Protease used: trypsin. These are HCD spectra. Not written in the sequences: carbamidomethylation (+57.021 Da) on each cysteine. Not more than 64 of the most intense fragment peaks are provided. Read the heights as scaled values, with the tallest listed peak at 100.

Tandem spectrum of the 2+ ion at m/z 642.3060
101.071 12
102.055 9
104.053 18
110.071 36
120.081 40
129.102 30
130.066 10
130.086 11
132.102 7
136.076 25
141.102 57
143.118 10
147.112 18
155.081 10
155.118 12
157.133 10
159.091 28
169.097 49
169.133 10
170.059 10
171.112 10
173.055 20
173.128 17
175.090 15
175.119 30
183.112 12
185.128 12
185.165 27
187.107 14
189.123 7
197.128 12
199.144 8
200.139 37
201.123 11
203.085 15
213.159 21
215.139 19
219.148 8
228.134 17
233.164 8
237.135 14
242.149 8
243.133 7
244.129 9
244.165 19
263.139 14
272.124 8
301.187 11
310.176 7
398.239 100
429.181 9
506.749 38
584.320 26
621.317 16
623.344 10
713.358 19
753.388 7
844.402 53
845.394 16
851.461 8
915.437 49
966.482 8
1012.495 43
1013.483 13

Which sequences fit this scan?
DGVPAMEWPGPK
Confidence: almost certain, 99%

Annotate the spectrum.
398.239 (y4); 844.402 (y7); 915.437 (y8); 1012.495 (y9); 506.749 (y9++); 129.102 (y1-H2O); 159.091 (immonium W); 584.320 (y5); 173.055 (b2); 244.165 (y2); 713.358 (y6); 104.053 (immonium M); 147.112 (y1); 130.086 (y1-NH3); 301.187 (y3); 102.055 (immonium E); 429.181 (PAME internal); 244.129 (a3); 272.124 (b3)

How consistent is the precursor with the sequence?
The computed m/z is 642.3081; the error is therefore -3.2 ppm.

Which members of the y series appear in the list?
y1, y2, y3, y4, y5, y6, y7, y8 and y9.